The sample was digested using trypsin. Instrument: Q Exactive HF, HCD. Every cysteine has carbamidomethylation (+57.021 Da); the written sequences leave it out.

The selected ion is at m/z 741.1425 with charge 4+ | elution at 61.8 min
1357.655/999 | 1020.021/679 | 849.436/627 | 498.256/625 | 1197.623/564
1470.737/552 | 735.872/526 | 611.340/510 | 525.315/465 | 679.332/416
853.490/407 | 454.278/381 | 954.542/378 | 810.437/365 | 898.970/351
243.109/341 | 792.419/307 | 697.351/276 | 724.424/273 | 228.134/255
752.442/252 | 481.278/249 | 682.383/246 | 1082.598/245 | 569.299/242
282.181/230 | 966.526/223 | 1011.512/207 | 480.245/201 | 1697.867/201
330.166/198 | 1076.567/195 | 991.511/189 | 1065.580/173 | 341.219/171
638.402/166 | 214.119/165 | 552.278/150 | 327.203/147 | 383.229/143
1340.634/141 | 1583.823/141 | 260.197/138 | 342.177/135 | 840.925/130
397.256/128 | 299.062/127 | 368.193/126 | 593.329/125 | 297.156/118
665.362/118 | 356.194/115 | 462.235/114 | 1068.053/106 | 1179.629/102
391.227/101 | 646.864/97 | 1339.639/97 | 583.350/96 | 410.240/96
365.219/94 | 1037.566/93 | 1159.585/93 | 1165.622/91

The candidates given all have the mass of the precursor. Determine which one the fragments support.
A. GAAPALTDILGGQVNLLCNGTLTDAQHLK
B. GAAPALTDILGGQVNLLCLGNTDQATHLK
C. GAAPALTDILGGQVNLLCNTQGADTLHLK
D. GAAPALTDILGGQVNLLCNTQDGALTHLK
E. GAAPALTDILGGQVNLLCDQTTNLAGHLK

Chosen: E (GAAPALTDILGGQVNLLCDQTTNLAGHLK).

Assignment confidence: 99%
What each peak is:
260.197	y2
397.256	y3
454.278	y4
525.315	y5
638.402	y6
752.442	y7
853.490	y8
954.542	y9
1082.598	y10
1197.623	y11
1357.655	y12
679.332	y12^2
1470.737	y13
735.872	y13^2
1583.823	y14
792.419	y14^2
1697.867	y15
849.436	y15^2
898.970	y16^2
991.511	y18^2
1020.021	y19^2
1076.567	y20^2
297.156	b4
368.193	b5
481.278	b6
697.351	b8
810.437	b9
1037.566	b12
1165.622	b13
1065.580	y10-17
1339.639	y12-18
1340.634	y12-17
840.925	y15-17^2
1011.512	y19-17^2
1068.053	y20-17^2
214.119	int(VN)
228.134	int(QV)
243.109	int(GGQ)
282.181	int(PAL)
327.203	int(VNL)
330.166	int(LTD)
341.219	int(NLL)
342.177	int(QVN)
356.194	int(LGGQ)
383.229	int(PALT)
498.256	int(PALTD)
611.340	int(PALTDI)